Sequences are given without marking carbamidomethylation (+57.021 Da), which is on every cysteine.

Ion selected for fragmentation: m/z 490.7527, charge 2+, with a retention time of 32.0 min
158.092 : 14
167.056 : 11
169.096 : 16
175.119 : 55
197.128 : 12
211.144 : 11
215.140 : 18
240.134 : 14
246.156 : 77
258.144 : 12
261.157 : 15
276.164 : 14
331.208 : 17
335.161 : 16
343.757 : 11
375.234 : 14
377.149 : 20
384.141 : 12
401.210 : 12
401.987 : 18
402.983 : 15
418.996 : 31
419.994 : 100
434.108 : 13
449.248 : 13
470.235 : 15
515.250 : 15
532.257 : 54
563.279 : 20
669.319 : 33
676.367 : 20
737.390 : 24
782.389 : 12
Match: TPLHPMER
Match confidence: 0.95
Mods: none | Precursor mass error: -0.1 ppm | Matched intensity: 26% | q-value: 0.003 | Protein's organism: Aquifex aeolicus | Order not shown by the fragments: T1-P2, P5-E7
Labelled peaks:
158.092 : 14 <y1-17>
167.056 : 11 <?>
169.096 : 16 <?>
175.119 : 55 <y1>
197.128 : 12 <?>
211.144 : 11 <?>
215.140 : 18 <?>
240.134 : 14 <?>
246.156 : 77 <?>
258.144 : 12 <?>
261.157 : 15 <?>
276.164 : 14 <?>
331.208 : 17 <?>
335.161 : 16 <y5^2>
343.757 : 11 <?>
375.234 : 14 <?>
377.149 : 20 <?>
384.141 : 12 <?>
401.210 : 12 <?>
401.987 : 18 <?>
402.983 : 15 <?>
418.996 : 31 <?>
419.994 : 100 <?>
434.108 : 13 <?>
449.248 : 13 <b4>
470.235 : 15 <?>
515.250 : 15 <?>
532.257 : 54 <y4>
563.279 : 20 <?>
669.319 : 33 <y5>
676.367 : 20 <?>
737.390 : 24 <?>
782.389 : 12 <y6>

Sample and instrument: Derived from Aquifex aeolicus. Sample details: strain: VF5; material: cells; medium: SME mineral medium with thiosulfate under H2/CO2; time: late exponential phase; extract: total protein extract (5% SDS), S-Trap digestion. The digesting enzyme was trypsin. MS instrument: Q Exactive | fragmentation: HCD.